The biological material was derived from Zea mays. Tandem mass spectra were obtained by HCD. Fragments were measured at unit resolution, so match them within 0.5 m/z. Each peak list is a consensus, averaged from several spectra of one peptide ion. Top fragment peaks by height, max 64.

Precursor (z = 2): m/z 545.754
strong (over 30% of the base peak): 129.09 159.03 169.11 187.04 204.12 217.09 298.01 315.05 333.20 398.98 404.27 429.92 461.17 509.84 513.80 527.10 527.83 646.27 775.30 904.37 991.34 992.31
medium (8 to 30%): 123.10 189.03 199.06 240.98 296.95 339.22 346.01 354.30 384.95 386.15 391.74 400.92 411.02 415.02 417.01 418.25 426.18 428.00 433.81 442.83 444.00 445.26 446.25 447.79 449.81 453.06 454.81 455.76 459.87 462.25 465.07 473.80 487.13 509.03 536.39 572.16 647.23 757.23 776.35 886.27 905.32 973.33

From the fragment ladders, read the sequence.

The precursor is at m/z 545.754, its charge is 2+, and its neutral mass is 1089.493 Da.

y-ion series, C-terminus onward, starting at 19.018 (water plus a proton):
y2 204.12: +185.10 = a gap that may be A + N, or G + K/Q (this step gives no order)
y3 333.20: +129.08 = E
y4 404.27: +71.07 = A
y5 461.17: +56.90 = G
y7 646.27: +185.10 = a gap that may be A + N, or G + K/Q (this step gives no order)
y8 775.30: +129.03 = E
y9 904.37: +129.07 = E
y10 991.34: +86.97 = S
Interval from the last y ion to the full peptide (MH+): 99.16 = V

b series read N-terminus first; origin at a proton (1.007):
b? 187.04: +186.03 = a gap that may be W, or A + D, or E + G, or S + V (this step gives no order)
b? 445.26: +258.22 = tentatively E + E

Combined: VSEE<gap 185.10>GAE<gap 185.10>. These steps give only the mass of each gap.

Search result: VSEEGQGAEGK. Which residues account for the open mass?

GQ weighs 185.080, for the gap of 185.10.
GK weighs 185.116, for the gap of 185.10.
Peptide mass: 1089.494 Da (calculated).

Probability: 99%
Fragment annotation: 129.09 -> y1-18, 159.03 -> a2, 169.11 -> b2-18, 187.04 -> b2, 204.12 -> y2, 298.01 -> b3-18, 333.20 -> y3, 386.15 -> y4-18, 404.27 -> y4, 445.26 -> b4, 461.17 -> y5, 462.25 -> y5+i, 646.27 -> y7, 647.23 -> y7+i, 775.30 -> y8, 776.35 -> y8+i, 904.37 -> y9, 905.32 -> y9+i, 973.33 -> y10-18, 991.34 -> y10, 992.31 -> y10+i